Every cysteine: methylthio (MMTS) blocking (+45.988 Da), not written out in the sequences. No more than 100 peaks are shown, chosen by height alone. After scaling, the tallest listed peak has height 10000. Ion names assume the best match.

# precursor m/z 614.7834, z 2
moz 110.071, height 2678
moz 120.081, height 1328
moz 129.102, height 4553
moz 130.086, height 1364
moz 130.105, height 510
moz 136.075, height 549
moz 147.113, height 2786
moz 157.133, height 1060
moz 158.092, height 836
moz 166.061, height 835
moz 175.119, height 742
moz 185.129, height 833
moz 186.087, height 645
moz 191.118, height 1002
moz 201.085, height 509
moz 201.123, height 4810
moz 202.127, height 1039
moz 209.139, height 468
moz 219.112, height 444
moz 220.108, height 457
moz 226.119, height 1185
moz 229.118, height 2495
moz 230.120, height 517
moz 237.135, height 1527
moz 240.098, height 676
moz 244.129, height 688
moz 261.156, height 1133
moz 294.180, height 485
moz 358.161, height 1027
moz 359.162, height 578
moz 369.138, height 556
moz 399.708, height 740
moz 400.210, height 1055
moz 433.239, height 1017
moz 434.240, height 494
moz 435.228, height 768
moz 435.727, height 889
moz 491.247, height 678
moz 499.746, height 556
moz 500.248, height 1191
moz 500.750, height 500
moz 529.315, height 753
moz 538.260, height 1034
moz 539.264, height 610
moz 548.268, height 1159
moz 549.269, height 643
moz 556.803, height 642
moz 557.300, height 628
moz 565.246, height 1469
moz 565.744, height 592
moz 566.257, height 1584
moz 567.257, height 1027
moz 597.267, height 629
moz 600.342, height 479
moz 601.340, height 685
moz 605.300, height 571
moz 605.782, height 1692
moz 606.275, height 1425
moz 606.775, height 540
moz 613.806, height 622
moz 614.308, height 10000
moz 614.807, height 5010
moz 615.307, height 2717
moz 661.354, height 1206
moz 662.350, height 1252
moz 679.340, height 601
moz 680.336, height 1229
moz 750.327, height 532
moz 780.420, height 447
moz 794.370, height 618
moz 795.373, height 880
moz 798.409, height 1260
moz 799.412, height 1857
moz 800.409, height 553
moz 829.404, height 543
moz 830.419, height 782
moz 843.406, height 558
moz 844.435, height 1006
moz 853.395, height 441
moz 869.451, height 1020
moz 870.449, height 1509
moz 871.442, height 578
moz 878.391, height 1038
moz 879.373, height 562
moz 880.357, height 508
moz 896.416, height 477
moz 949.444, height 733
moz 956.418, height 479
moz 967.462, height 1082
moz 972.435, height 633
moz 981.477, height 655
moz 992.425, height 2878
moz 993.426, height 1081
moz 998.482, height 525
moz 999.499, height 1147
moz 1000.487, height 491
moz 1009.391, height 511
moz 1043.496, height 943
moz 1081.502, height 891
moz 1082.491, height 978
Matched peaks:
mz,ion
175.12,y1 +R
601.34,y5
750.33,y6 +C
878.39,y7 +Q
992.43,y8 +N
565.25,y9^2+ +H
237.14,b2 +VH
158.09,y1-17
209.14,a2
605.78,p-18^2+
606.28,p-17^2+
110.07,imm H
565.74,y9^2+ isotope
606.78,p-17^2+ isotope
993.43,y8 isotope
Putative IDs:
#1 VHNQCPDITR [0.99]
PTMs: only the fixed ones
Molecular formula: C49H81N17O16S2
Calculated monoisotopic mass: 1227.5489 Da
Matched intensity: 16%
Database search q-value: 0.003
Organism: Rattus norvegicus
Observed mass: 1227.552 Da
Probable second peptide in the scan: DLEAHIDTANK (2+, m/z 613.81): y1 147.11, b2 229.12, y2 261.16, b3 358.16, y4 433.24, y5 548.27, b5 566.26, y6 661.35, b6 679.34, b7 794.37, y7 798.41, y8 869.45

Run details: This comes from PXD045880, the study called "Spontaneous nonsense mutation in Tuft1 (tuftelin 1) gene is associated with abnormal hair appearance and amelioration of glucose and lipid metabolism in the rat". This one is from Rattus norvegicus. Sample details: strain: BXH6 recombinant inbred; material: liver; genotype: Tuft1 nonsense mutant. Digestion: trypsin. Setup: Orbitrap Exploris 480, HCD.